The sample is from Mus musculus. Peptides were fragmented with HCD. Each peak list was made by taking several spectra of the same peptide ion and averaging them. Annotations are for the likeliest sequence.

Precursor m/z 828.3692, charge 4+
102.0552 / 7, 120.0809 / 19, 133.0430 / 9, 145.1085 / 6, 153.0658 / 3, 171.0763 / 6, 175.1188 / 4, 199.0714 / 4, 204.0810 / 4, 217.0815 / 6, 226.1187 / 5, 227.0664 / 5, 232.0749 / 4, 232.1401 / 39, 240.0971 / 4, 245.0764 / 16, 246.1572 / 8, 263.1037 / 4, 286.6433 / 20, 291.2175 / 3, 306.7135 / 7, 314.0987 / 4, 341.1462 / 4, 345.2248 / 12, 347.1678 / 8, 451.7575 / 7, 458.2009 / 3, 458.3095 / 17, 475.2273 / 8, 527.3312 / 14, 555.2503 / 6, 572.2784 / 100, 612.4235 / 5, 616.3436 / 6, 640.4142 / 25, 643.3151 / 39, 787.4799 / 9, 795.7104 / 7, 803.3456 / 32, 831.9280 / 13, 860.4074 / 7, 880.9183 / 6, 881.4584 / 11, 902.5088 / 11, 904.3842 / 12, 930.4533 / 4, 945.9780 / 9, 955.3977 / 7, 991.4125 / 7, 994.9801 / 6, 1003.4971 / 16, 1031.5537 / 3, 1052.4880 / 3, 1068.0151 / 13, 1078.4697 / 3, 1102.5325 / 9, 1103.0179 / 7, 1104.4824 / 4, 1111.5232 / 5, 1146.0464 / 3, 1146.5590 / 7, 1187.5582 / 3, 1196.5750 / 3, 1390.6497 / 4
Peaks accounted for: {"175.12": "y1", "232.14": "y2", "347.17": "y3", "475.23": "y4", "572.28": "y5", "286.64": "y5²⁺", "643.32": "y6", "803.35": "y7", "904.38": "y8", "1078.47": "y10", "246.16": "b1", "345.22": "b2", "458.31": "b3", "880.92": "b12²⁺", "930.45": "b13²⁺", "994.98": "b14²⁺", "1052.49": "b15²⁺", "458.20": "y4-NH3", "555.25": "y5-NH3", "527.33": "b4-H3PO4", "640.41": "b5-H3PO4", "787.48": "b6-H3PO4", "902.51": "b7-H3PO4", "1031.55": "b8-H3PO4", "1111.52": "b8-H2O", "1390.65": "b11-H3PO4", "831.93": "b12-H3PO4²⁺", "881.46": "b13-H3PO4²⁺", "945.98": "b14-H3PO4²⁺", "1003.50": "b15-H3PO4²⁺", "1068.02": "b16-H3PO4²⁺", "199.07": "ES-H2O internal", "204.08": "C(cam)A-CO internal", "217.08": "ES internal", "226.12": "PQ internal", "227.07": "DE-H2O internal", "232.07": "C(cam)A internal", "245.08": "DE internal", "263.10": "FD internal", "341.15": "PQD internal", "616.34": "EDK(itraq4)V internal", "102.06": "E immonium", "120.08": "F immonium", "133.04": "C(cam) immonium", "145.11": "tag ion"}
Candidates:
#1 (itraq4)-TVLS(ph)LFDEDEDK(itraq4)VEDESSTC(cam)APQDGR, probability 0.99
Mods: an iTRAQ 4-plex tag on the N-terminus, phosphorylation on S4, an iTRAQ 4-plex tag on K12 and carbamidomethylation on C20 | Formula: C128[13C]6H213N34[15N]2O57PS | Monoisotopic mass: 3309.4476 Da | Share of listed intensity explained: 84% | Cleavages seen: 16 of 25 | Source protein: WASH complex subunit 2 (Washc2, Q6PGL7) | Residues: 795-820 | Protein's organism: Mus musculus | Order taken from the database: S4-K12